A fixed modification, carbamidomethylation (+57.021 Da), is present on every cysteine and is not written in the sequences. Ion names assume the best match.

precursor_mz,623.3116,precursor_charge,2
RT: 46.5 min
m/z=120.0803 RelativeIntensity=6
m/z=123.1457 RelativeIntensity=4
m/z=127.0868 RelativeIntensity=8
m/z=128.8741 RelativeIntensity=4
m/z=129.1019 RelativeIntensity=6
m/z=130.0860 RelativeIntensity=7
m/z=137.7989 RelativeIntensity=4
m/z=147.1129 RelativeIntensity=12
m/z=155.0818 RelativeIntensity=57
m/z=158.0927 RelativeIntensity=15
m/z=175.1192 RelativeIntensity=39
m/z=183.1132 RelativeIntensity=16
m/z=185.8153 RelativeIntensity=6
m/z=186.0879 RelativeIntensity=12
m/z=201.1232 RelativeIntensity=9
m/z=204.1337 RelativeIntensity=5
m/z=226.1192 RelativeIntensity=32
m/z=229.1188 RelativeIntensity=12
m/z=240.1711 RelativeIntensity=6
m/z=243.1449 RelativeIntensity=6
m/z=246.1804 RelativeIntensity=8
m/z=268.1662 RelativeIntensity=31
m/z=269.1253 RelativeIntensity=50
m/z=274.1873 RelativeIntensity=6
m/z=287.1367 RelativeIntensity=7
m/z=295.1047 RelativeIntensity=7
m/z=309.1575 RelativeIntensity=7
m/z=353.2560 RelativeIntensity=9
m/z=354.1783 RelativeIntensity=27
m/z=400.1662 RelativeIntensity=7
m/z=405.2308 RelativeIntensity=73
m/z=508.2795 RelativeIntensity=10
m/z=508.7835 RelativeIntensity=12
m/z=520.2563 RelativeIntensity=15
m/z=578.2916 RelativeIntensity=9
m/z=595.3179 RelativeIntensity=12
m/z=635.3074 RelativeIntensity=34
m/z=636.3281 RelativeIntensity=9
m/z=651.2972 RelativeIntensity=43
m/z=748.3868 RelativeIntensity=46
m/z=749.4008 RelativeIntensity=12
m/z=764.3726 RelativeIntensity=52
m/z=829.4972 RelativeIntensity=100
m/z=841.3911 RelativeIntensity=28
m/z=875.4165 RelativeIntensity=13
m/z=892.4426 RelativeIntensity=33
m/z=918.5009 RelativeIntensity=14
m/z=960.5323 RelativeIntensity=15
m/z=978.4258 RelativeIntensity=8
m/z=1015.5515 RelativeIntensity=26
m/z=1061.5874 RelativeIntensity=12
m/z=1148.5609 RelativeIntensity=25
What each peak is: 127.0868 = a(2), 155.0818 = b(2), 158.0927 = y(1)-NH3, 175.1192 = y(1), 226.1192 = b(3), 274.1873 = y(2), 354.1783 = b(4), 405.2308 = y(3), 520.2563 = y(4), 578.2916 = b(6)-NH3, 595.3179 = b(6), 651.2972 = y(5), 764.3726 = y(6), 841.3911 = b(8), 875.4165 = y(7)-NH3, 892.4426 = y(7), 1148.5609 = y(10)
Rank 1: PGAQQLMDMVR, firm
PTMs: none | Molecular formula: C51H88N16O16S2 | Monoisotopic mass: 1244.6006 Da | Mass error: +6.5 ppm | Bonds covered: 10 of 10 | Source protein: ATPase PAAT (PAAT, Q9H8K7) | Residues the ladder does not order: none

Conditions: Species sampled: Homo sapiens. Fragmentation mode: HCD.